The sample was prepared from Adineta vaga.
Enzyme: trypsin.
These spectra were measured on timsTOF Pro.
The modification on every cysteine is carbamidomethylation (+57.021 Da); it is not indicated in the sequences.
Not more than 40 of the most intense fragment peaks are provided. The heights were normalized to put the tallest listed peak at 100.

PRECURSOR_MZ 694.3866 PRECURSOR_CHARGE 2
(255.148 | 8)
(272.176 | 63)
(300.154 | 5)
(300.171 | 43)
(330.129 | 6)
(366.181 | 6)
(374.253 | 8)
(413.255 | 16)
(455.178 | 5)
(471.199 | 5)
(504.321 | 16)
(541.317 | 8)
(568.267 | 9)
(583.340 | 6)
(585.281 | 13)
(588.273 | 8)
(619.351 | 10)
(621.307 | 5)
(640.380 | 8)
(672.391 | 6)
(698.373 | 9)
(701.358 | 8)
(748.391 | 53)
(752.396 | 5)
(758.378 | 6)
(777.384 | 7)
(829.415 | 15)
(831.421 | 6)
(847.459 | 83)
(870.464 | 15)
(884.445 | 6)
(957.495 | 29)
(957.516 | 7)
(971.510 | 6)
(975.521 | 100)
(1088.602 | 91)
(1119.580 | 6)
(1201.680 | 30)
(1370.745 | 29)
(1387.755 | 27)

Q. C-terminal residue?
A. K (lysine).

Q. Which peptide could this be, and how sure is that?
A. {"WLIQVEDIMLK": "99%"}

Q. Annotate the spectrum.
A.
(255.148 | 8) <?>
(272.176 | 63) <a2>
(300.154 | 5) <?>
(300.171 | 43) <b2>
(330.129 | 6) <?>
(366.181 | 6) <y6-NH3++>
(374.253 | 8) <?>
(413.255 | 16) <b3>
(455.178 | 5) <?>
(471.199 | 5) <?>
(504.321 | 16) <y4>
(541.317 | 8) <b4>
(568.267 | 9) <?>
(583.340 | 6) <?>
(585.281 | 13) <?>
(588.273 | 8) <?>
(619.351 | 10) <y5>
(621.307 | 5) <?>
(640.380 | 8) <b5>
(672.391 | 6) <?>
(698.373 | 9) <?>
(701.358 | 8) <?>
(748.391 | 53) <y6>
(752.396 | 5) <b6-NH3>
(758.378 | 6) <?>
(777.384 | 7) <?>
(829.415 | 15) <?>
(831.421 | 6) <?>
(847.459 | 83) <y7>
(870.464 | 15) <?>
(884.445 | 6) <b7>
(957.495 | 29) <?>
(957.516 | 7) <y8-H2O>
(971.510 | 6) <?>
(975.521 | 100) <y8>
(1088.602 | 91) <y9>
(1119.580 | 6) <?>
(1201.680 | 30) <y10>
(1370.745 | 29) <?>
(1387.755 | 27) <?>

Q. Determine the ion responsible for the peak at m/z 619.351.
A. m/z 619.351 represents y5, namely the last 5 residues (DIMLK), charge 1+.

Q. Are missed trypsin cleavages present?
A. No site was missed.

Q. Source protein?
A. AAA+ ATPase domain-containing protein (EDS130_LOCUS17131, A0A814K1L8, Adineta ricciae), residues 1141 to 1151; it is shared, with other genes numbering 2.